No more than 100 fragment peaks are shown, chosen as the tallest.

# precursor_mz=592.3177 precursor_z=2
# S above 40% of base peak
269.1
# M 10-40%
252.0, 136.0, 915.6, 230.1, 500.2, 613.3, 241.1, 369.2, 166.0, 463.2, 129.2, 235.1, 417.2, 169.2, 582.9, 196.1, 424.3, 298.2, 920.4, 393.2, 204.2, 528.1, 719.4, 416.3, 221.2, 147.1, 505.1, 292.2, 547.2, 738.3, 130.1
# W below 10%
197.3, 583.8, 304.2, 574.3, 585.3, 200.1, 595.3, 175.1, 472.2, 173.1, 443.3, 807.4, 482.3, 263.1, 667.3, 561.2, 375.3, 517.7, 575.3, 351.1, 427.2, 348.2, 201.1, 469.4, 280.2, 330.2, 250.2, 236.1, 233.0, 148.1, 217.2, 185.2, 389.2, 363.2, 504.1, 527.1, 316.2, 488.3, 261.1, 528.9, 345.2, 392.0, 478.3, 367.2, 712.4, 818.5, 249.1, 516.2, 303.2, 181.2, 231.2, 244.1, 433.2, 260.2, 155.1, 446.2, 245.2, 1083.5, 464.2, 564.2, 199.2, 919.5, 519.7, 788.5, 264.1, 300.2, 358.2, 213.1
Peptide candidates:
1. MHPVTAMLVGK [99%]
Mods: none | Theoretical neutral mass: 1182.6253 Da | Precursor mass error: -3.8 ppm | Share of listed intensity explained: 23% | Protein: Leukotriene A-4 hydrolase (LTA4H, P09960) | Protein positions: 596-606 | Measured neutral mass: 1182.621 Da | Order taken from the database: M1-H2, T5-A6
Fragment matches: y1-H2O (129.2), y1 (147.1), y2 (204.2), a2 (241.1), b2 (269.1), y3 (303.2), b3-H2O (348.2), y4 (416.3), y5 (547.2), y7 (719.4), y8 (818.5), y9 (915.6)

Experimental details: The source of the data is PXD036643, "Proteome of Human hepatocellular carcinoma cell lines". The sample analysed here came from Homo sapiens. The sample: run type: fraction series; strain: HCCLM3; material: cultured cells; health: hepatocellular carcinoma; medium: DMEM with 10% fetal bovine serum; extract: whole-cell lysate tryptic peptides, high-pH reversed-phase fractionated; fraction: 1. Proteins were proteolysed with trypsin. Setup: Q Exactive HF, HCD. The fragment scans are low resolution (about ±0.5 m/z).